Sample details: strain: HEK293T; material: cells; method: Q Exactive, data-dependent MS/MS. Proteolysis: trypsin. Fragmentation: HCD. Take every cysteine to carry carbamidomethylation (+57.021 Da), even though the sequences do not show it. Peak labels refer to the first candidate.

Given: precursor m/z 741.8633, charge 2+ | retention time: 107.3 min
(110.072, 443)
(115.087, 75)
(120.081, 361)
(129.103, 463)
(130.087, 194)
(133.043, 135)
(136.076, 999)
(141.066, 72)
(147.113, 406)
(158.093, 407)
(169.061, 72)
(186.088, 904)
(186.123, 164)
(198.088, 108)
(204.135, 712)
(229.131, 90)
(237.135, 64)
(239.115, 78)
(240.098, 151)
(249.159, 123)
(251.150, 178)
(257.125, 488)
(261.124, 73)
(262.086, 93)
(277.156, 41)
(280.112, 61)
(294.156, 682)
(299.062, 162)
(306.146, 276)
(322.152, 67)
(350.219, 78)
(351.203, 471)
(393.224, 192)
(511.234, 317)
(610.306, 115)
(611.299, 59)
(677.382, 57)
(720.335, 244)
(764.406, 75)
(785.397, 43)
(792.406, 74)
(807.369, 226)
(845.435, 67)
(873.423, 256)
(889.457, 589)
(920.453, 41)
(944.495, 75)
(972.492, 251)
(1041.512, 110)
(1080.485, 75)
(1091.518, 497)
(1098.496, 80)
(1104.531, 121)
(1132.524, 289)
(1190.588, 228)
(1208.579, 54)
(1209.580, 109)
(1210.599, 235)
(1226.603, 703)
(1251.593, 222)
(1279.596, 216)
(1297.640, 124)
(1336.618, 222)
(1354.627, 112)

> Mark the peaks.
- 120.081: imm(F)
- 129.103: y1-H2O+
- 130.087: y1-NH3+
- 133.043: imm(C(cam))
- 147.113: y1+
- 158.093: a2+
- 169.061: b2-NH3+
- 186.088: b2+
- 186.123: y2-H2O+
- 204.135: y2+
- 229.131: a3+
- 239.115: b3-H2O+
- 240.098: b3-NH3+
- 257.125: b3+
- 351.203: y3+
- 511.234: y4+
- 610.306: y5+
- 873.423: b8+
- 944.495: a9+
- 972.492: b9+
- 1104.531: a10+
- 1132.524: b10+
- 1209.580: y10-NH3+
- 1226.603: y10+
- 1251.593: a11+
- 1279.596: b11+
- 1297.640: y11+
- 1336.618: b12+

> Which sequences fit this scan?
{"NAAPFRSEVCFGK": "high, 99%"}

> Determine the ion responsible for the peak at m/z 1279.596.
Peak m/z 1279.596 -> b11+: the first 11 residues (NAAPFRSEVCF), charge 1+.

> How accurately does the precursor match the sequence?
The theoretical m/z is 741.8615, which gives an error of +2.4 ppm.

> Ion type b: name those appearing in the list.
b2, b3, b8, b9, b10, b11 and b12.

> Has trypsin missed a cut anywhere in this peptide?
1 missed: after R6.